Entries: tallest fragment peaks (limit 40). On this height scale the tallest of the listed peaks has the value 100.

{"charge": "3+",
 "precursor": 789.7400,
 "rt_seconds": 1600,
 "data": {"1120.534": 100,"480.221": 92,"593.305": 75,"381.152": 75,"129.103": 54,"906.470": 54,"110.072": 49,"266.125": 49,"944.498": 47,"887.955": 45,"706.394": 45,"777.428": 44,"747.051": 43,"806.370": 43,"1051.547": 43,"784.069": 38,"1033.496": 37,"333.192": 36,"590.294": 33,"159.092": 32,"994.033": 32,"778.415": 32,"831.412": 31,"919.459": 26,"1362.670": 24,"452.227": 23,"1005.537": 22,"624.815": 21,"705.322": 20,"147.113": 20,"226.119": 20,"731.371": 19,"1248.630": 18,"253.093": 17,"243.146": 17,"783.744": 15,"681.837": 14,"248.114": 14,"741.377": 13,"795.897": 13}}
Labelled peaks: 147.11 = y1 | 333.19 = y2 | 590.29 = y4 | 705.32 = y5 | 806.37 = y6 | 919.46 = y7 | 1033.50 = y8 | 1120.53 = y9 | 1248.63 = y10 | 624.82 = y10 2+ | 1362.67 = y11 | 681.84 = y11 2+ | 731.37 = y12 2+ | 795.90 = y13 2+ | 831.41 = y14 2+ | 887.96 = y15 2+ | 944.50 = y16 2+ | 994.03 = y17 2+ | 1051.55 = y18 2+ | 747.05 = y19 3+ | 266.13 = b3 | 381.15 = b4 | 480.22 = b5 | 593.31 = b6 | 706.39 = b7 | 777.43 = b8 | 906.47 = b9 | 1005.54 = b10 | 129.10 = y1-H2O | 248.11 = b3-H2O | 452.23 = a5 | 784.07 = precursor-NH3 3+ | 243.15 = int. NK | 253.09 = int. HD | 110.07 = Imm-H | 159.09 = Imm-W
Likeliest peptide: AGHDVILAEVNKSNLTDEQWK
P(correct): 99%
Chemical formula: C103H163N29O35
Error: +4.9 ppm
Share of listed intensity explained: 94%
Bond coverage: 18 of 20
From protein: H(2)-forming methylenetetrahydromethanopterin dehydrogenase related protein (hmdII, Q6LWJ3)
Protein positions: 42-62
Observed mass: 2366.198 Da
Order not fixed by the main ion series: A1-G2, E18-Q19

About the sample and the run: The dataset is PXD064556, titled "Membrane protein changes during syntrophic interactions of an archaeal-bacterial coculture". Organisms in this study: Nitratidesulfovibrio vulgaris str. Hildenborough and Methanococcus maripaludis S2. Recorded for this sample: treatment: monoculture; material: whole cells; medium: CCMA medium, anaerobic, 37 °C; time: stationary phase. The protease used was trypsin. The spectra come from Orbitrap Exploris 480, and fragmentation was by HCD.